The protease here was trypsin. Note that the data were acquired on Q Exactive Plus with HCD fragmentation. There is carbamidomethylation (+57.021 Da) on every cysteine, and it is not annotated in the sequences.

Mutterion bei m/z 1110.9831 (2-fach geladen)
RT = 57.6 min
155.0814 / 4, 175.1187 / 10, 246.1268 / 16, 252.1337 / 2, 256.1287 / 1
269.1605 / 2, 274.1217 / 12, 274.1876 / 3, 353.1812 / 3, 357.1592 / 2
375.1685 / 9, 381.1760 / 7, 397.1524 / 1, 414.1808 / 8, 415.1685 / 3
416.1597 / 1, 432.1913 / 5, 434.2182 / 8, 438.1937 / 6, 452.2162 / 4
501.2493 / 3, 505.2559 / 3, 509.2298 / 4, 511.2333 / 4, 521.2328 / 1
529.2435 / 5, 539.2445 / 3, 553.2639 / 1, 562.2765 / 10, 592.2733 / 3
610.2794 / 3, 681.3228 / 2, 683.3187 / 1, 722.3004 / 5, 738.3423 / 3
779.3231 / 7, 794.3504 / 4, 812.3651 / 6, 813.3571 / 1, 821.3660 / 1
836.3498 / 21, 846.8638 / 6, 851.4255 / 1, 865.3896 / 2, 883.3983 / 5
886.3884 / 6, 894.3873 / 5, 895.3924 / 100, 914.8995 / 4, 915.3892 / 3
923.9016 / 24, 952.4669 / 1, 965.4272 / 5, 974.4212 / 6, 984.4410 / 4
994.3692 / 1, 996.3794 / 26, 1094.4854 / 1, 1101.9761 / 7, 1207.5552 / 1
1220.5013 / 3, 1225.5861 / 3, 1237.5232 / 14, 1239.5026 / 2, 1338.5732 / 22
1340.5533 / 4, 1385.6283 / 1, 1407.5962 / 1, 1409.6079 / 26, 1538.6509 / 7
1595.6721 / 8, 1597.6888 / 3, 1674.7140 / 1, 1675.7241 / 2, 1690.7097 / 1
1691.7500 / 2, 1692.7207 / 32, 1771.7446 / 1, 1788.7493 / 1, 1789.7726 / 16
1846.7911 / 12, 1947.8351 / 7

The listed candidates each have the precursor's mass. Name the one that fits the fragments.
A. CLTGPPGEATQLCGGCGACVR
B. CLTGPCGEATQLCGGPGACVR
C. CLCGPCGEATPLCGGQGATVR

Option A.

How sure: 0.99
Ions assigned:
155.0814  internal GP
175.1187  y1
246.1268  a2
252.1337  internal GPP
256.1287  internal TGP
274.1217  b2
274.1876  y2
353.1812  internal TGPP
357.1592  b3-H2O
375.1685  b3
381.1760  internal PPGE
414.1808  b4-H2O
432.1913  b4
434.2182  y3
452.2162  internal PPGEA
501.2493  a5
505.2559  y4
511.2333  b5-H2O
529.2435  b5
553.2639  internal PPGEAT
562.2765  y5
683.3187  b7
722.3004  y6
779.3231  y7
794.3504  b8-H2O
812.3651  b8
836.3498  y8
846.8638  y16++
865.3896  b9-H2O
883.3983  b9
886.3884  y17-H2O++
895.3924  y17++
914.8995  y18-H2O++
915.3892  y18-NH3++
923.9016  y18++
965.4272  y19-H2O++
974.4212  y19++
984.4410  b10
996.3794  y9
1094.4854  b11-H2O
1101.9761  parent-H2O++
1220.5013  y11-NH3
1225.5861  b12
1237.5232  y11
1338.5732  y12
1385.6283  b13
1409.6079  y13
1538.6509  y14
1595.6721  y15
1674.7140  y16-H2O
1692.7207  y16
1789.7726  y17
1846.7911  y18
1947.8351  y19